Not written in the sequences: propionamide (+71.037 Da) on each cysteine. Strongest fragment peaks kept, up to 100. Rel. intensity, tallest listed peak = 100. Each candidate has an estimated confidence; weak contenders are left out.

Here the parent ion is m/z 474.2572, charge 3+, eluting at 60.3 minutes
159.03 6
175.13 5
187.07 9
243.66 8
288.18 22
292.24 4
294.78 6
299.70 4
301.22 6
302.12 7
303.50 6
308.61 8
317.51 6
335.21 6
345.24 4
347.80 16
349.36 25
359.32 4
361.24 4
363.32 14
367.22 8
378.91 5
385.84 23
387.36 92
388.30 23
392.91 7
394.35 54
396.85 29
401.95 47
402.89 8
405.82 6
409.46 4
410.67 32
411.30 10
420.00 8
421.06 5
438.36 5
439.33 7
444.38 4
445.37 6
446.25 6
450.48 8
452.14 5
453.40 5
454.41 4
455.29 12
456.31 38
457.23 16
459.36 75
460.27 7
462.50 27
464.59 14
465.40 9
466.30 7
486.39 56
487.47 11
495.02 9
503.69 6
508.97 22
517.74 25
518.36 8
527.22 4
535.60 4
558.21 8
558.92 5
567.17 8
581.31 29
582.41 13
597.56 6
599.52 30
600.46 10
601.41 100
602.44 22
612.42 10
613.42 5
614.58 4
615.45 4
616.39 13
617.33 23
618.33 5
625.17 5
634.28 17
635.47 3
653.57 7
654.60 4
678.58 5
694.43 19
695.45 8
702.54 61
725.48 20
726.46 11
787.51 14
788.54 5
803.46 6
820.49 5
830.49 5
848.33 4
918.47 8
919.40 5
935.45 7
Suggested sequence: QKETFWDVVLR
Assignment confidence: confident, 99%
PTMs: none
Backbone bonds with an ion: 6 of 10
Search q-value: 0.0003
Residues whose order the peaks leave open: Q1-F5
Fragment annotation: 175.13 (y1), 288.18 (y2), 387.36 (y3), 486.39 (y4), 243.66 (y4++), 601.41 (y5), 301.22 (y5++), 787.51 (y6), 394.35 (y6++), 634.28 (b5), 820.49 (b6), 410.67 (b6++), 935.45 (b7), 517.74 (b8++), 617.33 (b5-NH3), 401.95 (b6-H2O++), 508.97 (b8-H2O++), 159.03 (immonium W), 388.30 (y3 13C), 487.47 (y4 13C), 602.44 (y5 13C), 618.33 (b5-NH3 13C), 635.47 (b5 13C), 788.54 (y6 13C)

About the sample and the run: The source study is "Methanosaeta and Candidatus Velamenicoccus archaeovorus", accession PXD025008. Recorded for this sample: run type: fraction series; organism: Methanosaeta and Candidatus Velamenicoccus archaeovorus (enrichment culture); material: cells; medium: methanogenic medium with limonene as carbon source; extract: 10 000 S pellet (10kS cells); fraction: gel slice 10. The protease here was trypsin. Instrument: LTQ Orbitrap Velos; fragmentation: CID. Fragment tolerance: 0.5 m/z.